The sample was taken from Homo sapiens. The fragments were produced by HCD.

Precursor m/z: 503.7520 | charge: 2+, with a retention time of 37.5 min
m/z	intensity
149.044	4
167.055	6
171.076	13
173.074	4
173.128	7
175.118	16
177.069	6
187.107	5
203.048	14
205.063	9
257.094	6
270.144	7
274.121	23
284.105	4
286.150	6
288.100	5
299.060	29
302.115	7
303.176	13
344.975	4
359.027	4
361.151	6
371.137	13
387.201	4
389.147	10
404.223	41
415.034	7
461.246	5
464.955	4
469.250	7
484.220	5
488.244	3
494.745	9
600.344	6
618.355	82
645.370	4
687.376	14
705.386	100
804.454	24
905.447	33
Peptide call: (+42.01)-C(+57.02)VSLTTQR
Confidence: 99%
Molecular formula: C40H71N13O15S; Precursor mass error: -1.9 ppm; Matched intensity: 71%; Backbone bonds with an ion: 6 of 7; Precursor neutral mass: 1005.489 Da; Residues whose order the peaks leave open: L4-T5
Annotated peaks:
* 175.118 = y1
* 187.107 = internal-VS
* 203.048 = b1
* 274.121 = a2
* 284.105 = b2-H2O
* 286.150 = y2-NH3
* 302.115 = b2
* 303.176 = y2
* 361.151 = a3
* 371.137 = b3-H2O
* 387.201 = y3-NH3
* 389.147 = b3
* 404.223 = y3
* 484.220 = b4-H2O
* 488.244 = y4-NH3
* 494.745 = prec-H2O^2
* 600.344 = y5-H2O
* 618.355 = y5
* 687.376 = y6-H2O
* 705.386 = y6
* 804.454 = y7